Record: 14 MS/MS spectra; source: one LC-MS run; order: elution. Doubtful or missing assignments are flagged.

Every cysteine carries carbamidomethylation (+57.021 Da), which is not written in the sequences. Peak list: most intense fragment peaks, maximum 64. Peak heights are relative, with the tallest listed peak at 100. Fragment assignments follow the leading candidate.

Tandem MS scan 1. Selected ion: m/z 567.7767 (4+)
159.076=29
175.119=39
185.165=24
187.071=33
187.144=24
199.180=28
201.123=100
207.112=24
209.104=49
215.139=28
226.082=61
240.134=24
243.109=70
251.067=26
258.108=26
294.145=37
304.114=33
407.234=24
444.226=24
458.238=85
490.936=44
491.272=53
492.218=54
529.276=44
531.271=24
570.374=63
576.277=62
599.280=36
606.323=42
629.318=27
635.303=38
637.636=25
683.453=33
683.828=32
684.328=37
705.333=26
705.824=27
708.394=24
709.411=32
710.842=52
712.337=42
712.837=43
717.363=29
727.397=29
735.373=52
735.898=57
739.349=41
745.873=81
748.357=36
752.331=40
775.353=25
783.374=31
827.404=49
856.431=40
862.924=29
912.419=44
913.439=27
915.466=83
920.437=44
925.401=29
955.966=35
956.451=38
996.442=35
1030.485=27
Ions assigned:
y(4): 576.277
y(7): 915.466
y(7)++: 458.238
y(11)++: 717.363
y(12)++: 745.873
y(13)++: 827.404
y(14)++: 862.924
y(15)++: 920.437
y(16)+++: 637.636
b(2): 243.109
y(3)-NH3: 444.226
b(2)-NH3: 226.082
int. ADA: 258.108
Best match: NQIADAYGFQKDPNKDQWK at M+2 (confidence 0.99)

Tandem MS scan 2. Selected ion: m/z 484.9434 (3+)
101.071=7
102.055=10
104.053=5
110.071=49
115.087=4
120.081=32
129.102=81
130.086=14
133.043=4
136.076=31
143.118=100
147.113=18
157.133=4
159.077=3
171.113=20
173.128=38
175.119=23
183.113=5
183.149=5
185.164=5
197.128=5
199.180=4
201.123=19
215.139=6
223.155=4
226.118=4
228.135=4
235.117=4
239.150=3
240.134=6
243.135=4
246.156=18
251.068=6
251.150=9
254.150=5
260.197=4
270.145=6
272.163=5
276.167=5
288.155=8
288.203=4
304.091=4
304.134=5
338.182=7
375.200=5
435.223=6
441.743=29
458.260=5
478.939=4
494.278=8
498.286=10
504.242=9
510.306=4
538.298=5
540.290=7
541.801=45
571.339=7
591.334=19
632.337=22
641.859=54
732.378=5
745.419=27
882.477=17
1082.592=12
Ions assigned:
y(1): 175.119
y(2): 246.156
y(3): 375.200
y(4): 504.242
y(5): 632.337
y(6): 745.419
y(7): 882.477
y(7)++: 441.743
y(8)++: 498.286
y(9): 1082.592
y(9)++: 541.801
y(10)++: 591.334
b(2): 159.077
b(3): 272.163
b(5): 458.260
b(6): 571.339
b(3)-H2O: 254.150
p-H2O+++: 478.939
int. SLH: 338.182
imm E: 102.055
imm H: 110.071
Best match: GTLVSLHLKEEAR (confidence 0.75); or other (confidence 0.25)

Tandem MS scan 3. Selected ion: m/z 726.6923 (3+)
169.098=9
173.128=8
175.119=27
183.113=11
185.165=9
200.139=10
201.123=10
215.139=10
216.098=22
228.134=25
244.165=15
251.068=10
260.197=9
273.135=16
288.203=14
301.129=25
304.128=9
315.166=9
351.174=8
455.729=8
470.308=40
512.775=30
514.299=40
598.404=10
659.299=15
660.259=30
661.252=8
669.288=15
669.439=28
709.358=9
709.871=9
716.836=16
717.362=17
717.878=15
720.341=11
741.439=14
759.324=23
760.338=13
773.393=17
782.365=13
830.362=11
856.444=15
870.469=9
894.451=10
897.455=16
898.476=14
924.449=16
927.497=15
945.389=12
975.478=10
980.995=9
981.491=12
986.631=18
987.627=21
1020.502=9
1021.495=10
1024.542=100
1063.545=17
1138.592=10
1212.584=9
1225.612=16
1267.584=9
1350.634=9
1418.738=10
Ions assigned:
y(2): 260.197
y(13): 1418.738
y(13)++: 709.871
y(18)++: 1020.502
b(2): 301.129
b(5): 660.259
b(6): 759.324
b(7): 830.362
b(8): 945.389
a(2): 273.135
Best match: HYTEEVADSDDETIKLAIK at M+1 (confidence 0.85); or other (confidence 0.15)

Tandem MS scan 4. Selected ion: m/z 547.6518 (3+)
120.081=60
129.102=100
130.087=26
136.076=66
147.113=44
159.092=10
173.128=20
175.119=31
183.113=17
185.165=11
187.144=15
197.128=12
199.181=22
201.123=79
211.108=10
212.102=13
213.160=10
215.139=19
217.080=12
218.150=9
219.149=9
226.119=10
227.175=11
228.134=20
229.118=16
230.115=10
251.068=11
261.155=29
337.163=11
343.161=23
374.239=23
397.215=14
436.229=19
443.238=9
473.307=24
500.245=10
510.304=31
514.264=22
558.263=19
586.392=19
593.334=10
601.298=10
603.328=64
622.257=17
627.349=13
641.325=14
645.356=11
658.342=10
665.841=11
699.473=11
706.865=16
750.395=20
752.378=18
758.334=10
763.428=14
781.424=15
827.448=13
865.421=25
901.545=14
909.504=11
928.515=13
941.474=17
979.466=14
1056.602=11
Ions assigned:
y(1): 147.113
y(2): 261.155
y(3): 374.239
y(4): 473.307
y(5): 586.392
y(6): 699.473
y(8): 901.545
b(5): 397.215
b(6): 510.304
b(10): 941.474
y(1)-H2O: 129.102
y(1)-NH3: 130.087
b(3)-NH3: 226.119
b(7)-H2O: 593.334
int. GGP: 212.102
Best match: KGGPGITQSDLLVINK at M+1 (confidence 0.99)

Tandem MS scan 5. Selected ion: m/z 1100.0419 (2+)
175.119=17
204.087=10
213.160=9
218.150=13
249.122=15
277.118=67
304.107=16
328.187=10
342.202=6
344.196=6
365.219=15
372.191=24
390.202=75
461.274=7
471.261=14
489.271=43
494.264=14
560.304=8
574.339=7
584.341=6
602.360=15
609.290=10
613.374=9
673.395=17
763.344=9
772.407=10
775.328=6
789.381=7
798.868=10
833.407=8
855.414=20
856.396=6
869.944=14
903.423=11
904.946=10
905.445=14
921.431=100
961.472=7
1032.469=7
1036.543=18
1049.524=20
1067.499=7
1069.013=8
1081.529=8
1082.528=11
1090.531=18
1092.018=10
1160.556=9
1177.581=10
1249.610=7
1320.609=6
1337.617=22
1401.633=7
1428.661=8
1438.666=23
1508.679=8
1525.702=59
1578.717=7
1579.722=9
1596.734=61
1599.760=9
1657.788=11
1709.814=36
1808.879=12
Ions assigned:
y(2): 218.150
y(3): 365.219
y(4): 494.264
y(5): 609.290
y(8): 921.431
y(9): 1049.524
y(10): 1177.581
y(11): 1337.617
y(12): 1438.666
y(13): 1525.702
y(13)++: 763.344
y(14): 1596.734
y(14)++: 798.868
y(15): 1709.814
y(15)++: 855.414
y(16): 1808.879
y(16)++: 904.946
b(2): 277.118
b(3): 390.202
b(4): 489.271
b(5): 602.360
b(6): 673.395
y(8)-H2O: 903.423
y(10)-NH3: 1160.556
y(13)-NH3: 1508.679
y(14)-H2O: 1578.717
y(14)-NH3: 1579.722
b(3)-H2O: 372.191
b(4)-H2O: 471.261
b(5)-H2O: 584.341
a(2): 249.122
a(4): 461.274
p-H2O++: 1090.531
int. IV: 213.160
y(16)++ 13C: 905.445
Best match: EFIVLASTCQKPSQDEFAK at M+1 (confidence 0.99)

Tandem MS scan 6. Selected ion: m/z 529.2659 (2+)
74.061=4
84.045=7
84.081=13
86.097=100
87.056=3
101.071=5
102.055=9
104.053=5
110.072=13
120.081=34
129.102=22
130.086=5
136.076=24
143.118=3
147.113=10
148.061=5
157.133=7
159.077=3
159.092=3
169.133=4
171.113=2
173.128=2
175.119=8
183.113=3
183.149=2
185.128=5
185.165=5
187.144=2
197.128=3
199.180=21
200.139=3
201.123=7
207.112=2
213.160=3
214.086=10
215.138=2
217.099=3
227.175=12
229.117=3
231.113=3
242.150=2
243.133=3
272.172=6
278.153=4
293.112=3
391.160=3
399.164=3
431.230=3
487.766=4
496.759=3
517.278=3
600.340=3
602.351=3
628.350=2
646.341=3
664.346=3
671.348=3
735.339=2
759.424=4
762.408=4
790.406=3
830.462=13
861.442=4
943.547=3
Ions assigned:
y(1): 147.113
y(2): 278.153
y(6): 762.408
y(1)-H2O: 129.102
y(1)-NH3: 130.086
b(2)-CH4SO: 231.113
int. FEN: 391.160
imm E-H2O: 84.045
imm K-NH3: 84.081
imm L/I: 86.097
imm N: 87.056
imm E: 102.055
imm M: 104.053
imm F: 120.081
Best match: M(+15.99)FENKLMK at M+1 (confidence 0.25); or FM(+15.99)ELLEMK at M+1 (confidence 0.05); or other (confidence 0.70)
The fragments do not clearly separate these candidates.

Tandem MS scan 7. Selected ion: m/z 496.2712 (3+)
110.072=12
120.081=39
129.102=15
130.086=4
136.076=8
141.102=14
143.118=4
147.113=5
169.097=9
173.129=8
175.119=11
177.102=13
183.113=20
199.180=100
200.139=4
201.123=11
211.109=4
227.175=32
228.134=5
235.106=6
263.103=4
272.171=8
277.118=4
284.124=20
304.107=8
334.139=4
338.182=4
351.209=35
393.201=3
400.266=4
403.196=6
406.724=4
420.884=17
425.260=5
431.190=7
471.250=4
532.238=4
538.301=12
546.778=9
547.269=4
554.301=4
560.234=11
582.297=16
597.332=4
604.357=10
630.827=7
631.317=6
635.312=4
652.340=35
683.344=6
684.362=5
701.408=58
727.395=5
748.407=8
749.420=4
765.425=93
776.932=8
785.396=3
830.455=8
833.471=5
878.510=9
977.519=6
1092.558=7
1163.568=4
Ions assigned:
y(1): 147.113
y(6): 785.396
y(6)++: 393.201
y(8)++: 471.250
b(2): 228.134
y(1)-H2O: 129.102
y(1)-NH3: 130.086
y(5)-NH3: 631.317
b(2)-NH3: 211.109
a(2): 200.139
imm H: 110.072
imm F: 120.081
Best match: QVGIFGVHEICVK at M+1 (confidence 0.35); or other (confidence 0.65)

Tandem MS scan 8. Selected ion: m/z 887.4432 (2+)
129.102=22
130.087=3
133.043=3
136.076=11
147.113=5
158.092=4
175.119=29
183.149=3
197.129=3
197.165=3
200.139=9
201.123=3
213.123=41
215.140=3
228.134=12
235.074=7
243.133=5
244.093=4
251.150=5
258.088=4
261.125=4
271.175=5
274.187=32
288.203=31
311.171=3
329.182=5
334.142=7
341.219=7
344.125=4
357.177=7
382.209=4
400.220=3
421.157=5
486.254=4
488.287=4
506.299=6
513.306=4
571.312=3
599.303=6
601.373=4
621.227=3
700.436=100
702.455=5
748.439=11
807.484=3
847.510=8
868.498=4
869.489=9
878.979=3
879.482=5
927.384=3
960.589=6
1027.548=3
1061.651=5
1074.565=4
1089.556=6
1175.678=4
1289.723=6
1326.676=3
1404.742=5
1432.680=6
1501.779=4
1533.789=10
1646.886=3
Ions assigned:
y(1): 147.113
y(4): 506.299
y(10): 1089.556
y(13): 1432.680
b(2): 228.134
b(3): 341.219
y(1)-H2O: 129.102
y(1)-NH3: 130.087
y(4)-H2O: 488.287
a(2): 200.139
imm Y: 136.076
Best match: NLIPMDPNGLSDPYVK at M+1 (confidence 0.30); or SM(+15.99)VLYCTLLATAQSAK at M+1 (confidence 0.15); or other (confidence 0.55)
The fragments do not clearly separate these candidates.

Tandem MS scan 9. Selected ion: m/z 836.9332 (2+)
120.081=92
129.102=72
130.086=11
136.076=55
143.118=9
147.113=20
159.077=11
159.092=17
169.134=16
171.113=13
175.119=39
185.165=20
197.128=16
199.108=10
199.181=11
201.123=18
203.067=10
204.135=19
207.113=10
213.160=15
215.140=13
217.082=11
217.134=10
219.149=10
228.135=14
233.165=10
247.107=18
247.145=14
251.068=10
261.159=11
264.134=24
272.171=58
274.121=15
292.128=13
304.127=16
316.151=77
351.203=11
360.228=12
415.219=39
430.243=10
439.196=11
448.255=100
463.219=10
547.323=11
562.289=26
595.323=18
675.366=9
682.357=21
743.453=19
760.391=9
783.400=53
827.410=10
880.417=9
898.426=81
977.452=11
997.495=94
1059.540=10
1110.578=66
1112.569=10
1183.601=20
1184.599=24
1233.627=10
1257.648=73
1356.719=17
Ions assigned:
y(1): 175.119
y(5): 595.323
y(6): 682.357
y(7): 783.400
y(8): 898.426
y(9): 997.495
y(10): 1110.578
y(11): 1257.648
y(12): 1356.719
b(2): 203.067
b(3): 316.151
b(4): 415.219
b(5): 562.289
b(6): 675.366
y(8)-H2O: 880.417
b(10)-H2O: 1059.540
int. IV-CO: 185.165
int. SL: 201.123
int. IV: 213.160
int. DT: 217.082
int. VF-CO: 219.149
int. FL-CO: 233.165
int. VF: 247.145
int. FL: 261.159
int. IVF: 360.228
imm F: 120.081
imm Y: 136.076
Best match: SDIVFLVDTSGSLYR at M+1 (confidence 0.99)

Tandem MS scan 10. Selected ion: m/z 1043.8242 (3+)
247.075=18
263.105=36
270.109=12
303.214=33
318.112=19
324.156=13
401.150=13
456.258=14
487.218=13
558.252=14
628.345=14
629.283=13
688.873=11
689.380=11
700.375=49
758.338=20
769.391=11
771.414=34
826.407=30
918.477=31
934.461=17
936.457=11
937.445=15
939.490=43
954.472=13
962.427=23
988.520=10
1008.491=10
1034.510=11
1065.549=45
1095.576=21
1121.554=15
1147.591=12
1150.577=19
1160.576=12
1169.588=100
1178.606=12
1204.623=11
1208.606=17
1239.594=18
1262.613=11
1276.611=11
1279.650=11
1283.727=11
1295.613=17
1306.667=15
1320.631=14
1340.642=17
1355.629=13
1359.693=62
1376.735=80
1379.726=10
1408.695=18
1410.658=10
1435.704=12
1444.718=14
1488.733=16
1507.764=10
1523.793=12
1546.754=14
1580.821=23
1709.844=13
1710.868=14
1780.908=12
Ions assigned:
y(2): 303.214
y(6): 700.375
y(7): 771.414
y(8): 918.477
y(9): 1065.549
y(12): 1376.735
y(12)++: 688.873
y(13): 1523.793
y(14): 1580.821
y(16): 1780.908
y(21)++: 1169.588
y(23)++: 1262.613
b(2): 247.075
b(3): 318.112
y(12)-NH3: 1359.693
y(21)-H2O++: 1160.576
b(4)-H2O: 401.150
int. PPE: 324.156
int. PPEY: 487.218
y(12)++ 13C: 689.380
Best match: MDATANDAPPEYAAEGFPTIFFAPANDKR at M+2 (confidence 0.90); or MDATAN(+0.98)DAPPEYAAEGFPTIFFAPANDKR at M+1 (confidence 0.10)
The 1 Da shift has two readings: isotope or deamidation.

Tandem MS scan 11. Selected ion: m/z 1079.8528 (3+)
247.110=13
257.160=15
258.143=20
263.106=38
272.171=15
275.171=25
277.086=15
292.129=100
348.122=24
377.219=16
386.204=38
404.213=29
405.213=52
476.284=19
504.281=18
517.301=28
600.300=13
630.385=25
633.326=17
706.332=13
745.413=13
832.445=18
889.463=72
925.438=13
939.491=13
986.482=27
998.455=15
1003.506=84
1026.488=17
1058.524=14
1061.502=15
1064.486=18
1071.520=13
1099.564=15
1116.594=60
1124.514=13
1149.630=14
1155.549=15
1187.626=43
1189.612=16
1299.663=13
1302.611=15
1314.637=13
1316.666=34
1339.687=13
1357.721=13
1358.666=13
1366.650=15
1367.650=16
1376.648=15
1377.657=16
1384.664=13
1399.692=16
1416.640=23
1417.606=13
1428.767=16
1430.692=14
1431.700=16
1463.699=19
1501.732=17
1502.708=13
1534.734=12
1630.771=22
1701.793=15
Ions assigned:
y(2): 275.171
y(3): 404.213
y(4): 517.301
y(5): 630.385
y(6): 745.413
y(7): 832.445
y(8): 889.463
y(9): 1003.506
y(10): 1116.594
y(11): 1187.626
y(12): 1316.666
y(13): 1463.699
y(14): 1534.734
y(24)++: 1366.650
b(3): 292.129
b(4): 405.213
b(5): 504.281
b(6): 633.326
b(8): 925.438
b(9): 1026.488
b(12): 1430.692
b(13): 1501.732
b(14): 1630.771
b(15): 1701.793
b(26)++: 1416.640
y(2)-H2O: 257.160
y(2)-NH3: 258.143
y(3)-H2O: 386.204
y(9)-NH3: 986.482
y(10)-NH3: 1099.564
y(12)-NH3: 1299.663
b(10)-H2O: 1155.549
a(4): 377.219
a(5): 476.284
int. M(+15.99)E: 277.086
int. AM(+15.99)E: 348.122
b(12) 13C: 1431.700
Best match: GYALVEYETFKEAEAAM(+15.99)EALNGSDLLEQK at M+2 (confidence 0.99)

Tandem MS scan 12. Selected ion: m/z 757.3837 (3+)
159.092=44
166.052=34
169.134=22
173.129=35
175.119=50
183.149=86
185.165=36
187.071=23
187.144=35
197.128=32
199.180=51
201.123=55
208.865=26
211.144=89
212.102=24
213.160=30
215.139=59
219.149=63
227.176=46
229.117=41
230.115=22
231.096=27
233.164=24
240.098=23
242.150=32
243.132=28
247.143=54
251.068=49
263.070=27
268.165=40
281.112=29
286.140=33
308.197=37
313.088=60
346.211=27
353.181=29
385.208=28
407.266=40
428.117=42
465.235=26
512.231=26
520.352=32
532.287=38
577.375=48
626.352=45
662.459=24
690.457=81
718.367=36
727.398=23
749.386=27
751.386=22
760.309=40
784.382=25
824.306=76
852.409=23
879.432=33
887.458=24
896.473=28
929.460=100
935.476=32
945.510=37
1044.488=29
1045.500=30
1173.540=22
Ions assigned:
y(3): 346.211
y(4): 532.287
y(5): 718.367
y(7): 929.460
y(7)++: 465.235
y(8): 1044.488
y(9): 1173.540
b(3): 286.140
b(4): 385.208
b(6): 626.352
y(2)-NH3: 201.123
imm W: 159.092
y(8) 13C: 1045.500
Best match: IGDVLQIVEQEDPNWWQAK at M+2 (confidence 0.98)

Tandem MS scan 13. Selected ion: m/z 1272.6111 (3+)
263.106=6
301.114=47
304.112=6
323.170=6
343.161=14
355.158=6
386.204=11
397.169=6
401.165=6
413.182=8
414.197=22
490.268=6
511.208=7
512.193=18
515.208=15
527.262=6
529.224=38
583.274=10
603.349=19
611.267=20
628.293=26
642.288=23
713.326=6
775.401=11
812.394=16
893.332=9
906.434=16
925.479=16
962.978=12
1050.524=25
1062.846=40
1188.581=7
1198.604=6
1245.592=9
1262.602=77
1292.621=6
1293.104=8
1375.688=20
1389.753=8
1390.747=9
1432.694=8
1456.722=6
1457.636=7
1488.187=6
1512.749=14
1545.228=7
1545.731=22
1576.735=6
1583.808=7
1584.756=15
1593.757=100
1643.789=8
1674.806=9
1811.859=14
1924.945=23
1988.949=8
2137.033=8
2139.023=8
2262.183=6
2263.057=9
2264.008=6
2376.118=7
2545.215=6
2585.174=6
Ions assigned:
y(4): 490.268
y(5): 603.349
y(7): 775.401
y(9): 1050.524
y(10)++: 583.274
y(11): 1262.602
y(12): 1375.688
y(13): 1512.749
y(14): 1583.808
y(18): 1988.949
y(23): 2545.215
y(26)++: 1432.694
y(28)++: 1545.228
y(29)++: 1593.757
b(3): 301.114
b(4): 414.197
b(5): 529.224
b(6): 628.293
y(11)-NH3: 1245.592
y(27)-NH3++: 1488.187
y(29)-H2O++: 1584.756
b(4)-NH3: 397.169
b(5)-H2O: 511.208
b(5)-NH3: 512.193
b(6)-NH3: 611.267
a(4): 386.204
int. PPQ: 323.170
int. NID: 343.161
int. PPQGF: 527.262
int. PPQGFD: 642.288
y(28)++ 13C: 1545.731
Best match: DANIDVPPQGFDAVICLGNSFAHLPDFQGDLTNQK at M+2 (confidence 0.95)

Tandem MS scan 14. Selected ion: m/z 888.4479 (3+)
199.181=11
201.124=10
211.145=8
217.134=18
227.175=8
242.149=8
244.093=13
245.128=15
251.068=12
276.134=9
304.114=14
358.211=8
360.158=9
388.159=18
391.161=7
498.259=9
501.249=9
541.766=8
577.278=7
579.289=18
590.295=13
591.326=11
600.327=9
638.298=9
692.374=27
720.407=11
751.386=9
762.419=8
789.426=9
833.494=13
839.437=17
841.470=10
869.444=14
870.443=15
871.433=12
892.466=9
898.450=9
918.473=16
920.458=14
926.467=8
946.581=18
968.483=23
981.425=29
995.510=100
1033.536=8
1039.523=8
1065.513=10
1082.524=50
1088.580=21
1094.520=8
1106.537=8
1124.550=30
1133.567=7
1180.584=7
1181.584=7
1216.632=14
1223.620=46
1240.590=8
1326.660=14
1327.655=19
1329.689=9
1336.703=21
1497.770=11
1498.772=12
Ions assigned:
y(6): 789.426
y(7): 918.473
y(9): 1088.580
y(10): 1216.632
b(3): 388.159
b(4): 501.249
b(5): 600.327
b(9)-NH3: 1039.523
Best match: CQVLVQSLQDCLQGLEMQLLER at M+3 (confidence 0.85); or other (confidence 0.15)
Likely interfering peptide: HVDNILFENPFIVEPFLNYWR, charge 3, m/z 888.12; its peaks: b(5) 579.289, b(6) 692.374, y(5) 751.386, b(7) 839.437, y(6) 898.450, b(8) 968.483, y(7) 995.510, b(9) 1082.524, y(8) 1124.550, y(9) 1223.620, y(10) 1336.703

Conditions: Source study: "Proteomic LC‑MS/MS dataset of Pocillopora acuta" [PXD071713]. Biological source: Pocillopora acuta. Sample conditions: material: whole larvae (pool of 10); time: stage 4 settler. Enzyme used for proteolysis: trypsin. Tandem mass spectra were obtained on Q Exactive HF by means of HCD fragmentation.